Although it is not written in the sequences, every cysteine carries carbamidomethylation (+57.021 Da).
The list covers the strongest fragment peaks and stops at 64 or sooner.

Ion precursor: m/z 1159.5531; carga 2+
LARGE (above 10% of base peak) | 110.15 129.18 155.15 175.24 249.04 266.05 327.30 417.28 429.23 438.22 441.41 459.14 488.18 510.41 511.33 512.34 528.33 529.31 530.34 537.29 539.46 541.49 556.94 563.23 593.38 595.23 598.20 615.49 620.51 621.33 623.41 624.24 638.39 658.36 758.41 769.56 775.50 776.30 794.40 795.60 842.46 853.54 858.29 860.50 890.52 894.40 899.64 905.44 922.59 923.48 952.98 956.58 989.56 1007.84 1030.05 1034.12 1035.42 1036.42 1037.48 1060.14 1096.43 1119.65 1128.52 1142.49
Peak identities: 593.38: y_5, 858.29: y_7 +HQ, 266.05: b_2 +HQ, 438.22: b_4 +GD, 537.29: b_5 +V, 638.39: b_6 +T, 775.50: b_7 +H, 922.59: b_8 +F, 1035.42: b_9 +L, 129.18: y_1-H2O, 621.33: b_6-NH3, 758.41: b_7-NH3, 905.44: b_8-NH3, 923.48: b_8 isotope
ID: HQGDVTHFLPDNVHQALM(+15.99)DK - 0.99
Mods: oxidation on M18

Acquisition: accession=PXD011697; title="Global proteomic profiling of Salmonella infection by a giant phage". Derived from Salmonella phage SPN3US. Sample details: material: cells; medium: M9CA medium with glucose. Proteolysis was carried out with trypsin. Instrument used: Orbitrap Fusion Lumos. Fragments were measured at unit resolution, so match them within 0.5 m/z.